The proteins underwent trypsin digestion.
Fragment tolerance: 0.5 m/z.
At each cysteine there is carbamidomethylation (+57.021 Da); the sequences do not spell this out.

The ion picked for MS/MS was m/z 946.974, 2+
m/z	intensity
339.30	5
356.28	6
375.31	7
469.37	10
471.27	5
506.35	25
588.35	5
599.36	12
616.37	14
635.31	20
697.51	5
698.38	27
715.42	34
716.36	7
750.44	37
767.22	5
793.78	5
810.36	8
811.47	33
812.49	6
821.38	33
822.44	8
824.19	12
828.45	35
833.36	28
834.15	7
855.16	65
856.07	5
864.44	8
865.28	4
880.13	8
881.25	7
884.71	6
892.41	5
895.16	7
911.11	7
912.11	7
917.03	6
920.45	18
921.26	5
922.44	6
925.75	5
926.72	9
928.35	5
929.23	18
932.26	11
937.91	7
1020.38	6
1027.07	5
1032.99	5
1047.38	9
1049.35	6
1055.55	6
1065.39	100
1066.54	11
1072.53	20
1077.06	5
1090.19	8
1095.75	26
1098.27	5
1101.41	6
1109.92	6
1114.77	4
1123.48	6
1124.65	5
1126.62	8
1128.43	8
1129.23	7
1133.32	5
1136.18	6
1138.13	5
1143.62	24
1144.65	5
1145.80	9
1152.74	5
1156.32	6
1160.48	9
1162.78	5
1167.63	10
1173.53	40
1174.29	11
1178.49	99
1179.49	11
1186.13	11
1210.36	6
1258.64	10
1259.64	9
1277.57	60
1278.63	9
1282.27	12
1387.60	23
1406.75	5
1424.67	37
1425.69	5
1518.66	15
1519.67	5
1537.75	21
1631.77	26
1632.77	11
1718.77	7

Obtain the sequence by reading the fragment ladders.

Precursor (2+) at m/z 946.974: neutral mass 1891.933 Da.

y series, C-terminal end first, starting from the mass of water plus a proton (19.018):
y 375.31: +356.29 = a gap that this step does not resolve
y 506.35: +131.04 = M
y 635.31: +128.96 = E
y 750.44: +115.13 = D
y 821.38: +70.94 = A
y 1065.39: +244.01 = a gap (could be D + E, or F + P, or L/I + M, or M(+15.99) + P, in either order)
y 1178.49: +113.10 = L/I
y 1277.57: +99.08 = V
y 1424.67: +147.10 = F
y 1537.75: +113.08 = L/I
End of the y ladder to MH+: 355.19 = a gap that this step does not resolve

From the N-terminus, the b series, with one proton (1.007) as its origin:
b 356.28: +355.27 = a gap that this step does not resolve
b 469.37: +113.09 = L/I
b 616.37: +147.00 = F
b 715.42: +99.05 = V
b 828.45: +113.03 = L/I
b 1072.53: +244.08 = a gap (could be D + E, or F + P, or L/I + M, or M(+15.99) + P, in either order)
b 1143.62: +71.09 = A
b 1258.64: +115.02 = D
b 1387.60: +128.96 = E
b 1518.66: +131.06 = M
b 1631.77: +113.11 = L/I
b 1718.77: +87.00 = S
Taking water and the last b ion from MH+ leaves 156.16 = R

Putting the steps together: [gap 355.27]LFVL[gap 244.08]ADEMLSR. This is not a full sequence. Leu and Ile weigh the same, so both are written L.

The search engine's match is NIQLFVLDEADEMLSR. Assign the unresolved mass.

Gap 355.27 -> NIQ (355.186)
Gap 244.08 -> DE (244.070)
Calculated mass 1891.935 Da; observed 1891.933 Da.

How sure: firm
Peak assignments: y9 1065.39, y10 1178.49, y11 1277.57, y6 750.44, y12 1424.67, b7 828.45, b6 715.42, b7-NH3 811.47, y7 821.38, y14^2+ 833.36, b6-NH3 698.38, b14 1631.77, y4 506.35, b10 1143.62, b12 1387.60, y13 1537.75, y5 635.31, b9 1072.53, b13 1518.66, b5 616.37, b5-NH3 599.36, y10 isotope 1179.49, b14 isotope 1632.77, y9 isotope 1066.54, b11 1258.64, b4 469.37, y11 isotope 1278.63, y9-H2O 1047.38, b11 isotope 1259.64, y10-H2O 1160.48, y7 isotope 822.44, b10-NH3 1126.62, b6 isotope 716.36, y3 375.31, b15 1718.77, b9-NH3 1055.55, b3 356.28, b7-NH3 isotope 812.49, b10 isotope 1144.65, y12-H2O 1406.75, a5 588.35, y12 isotope 1425.69, b3-NH3 339.30, b6-H2O 697.51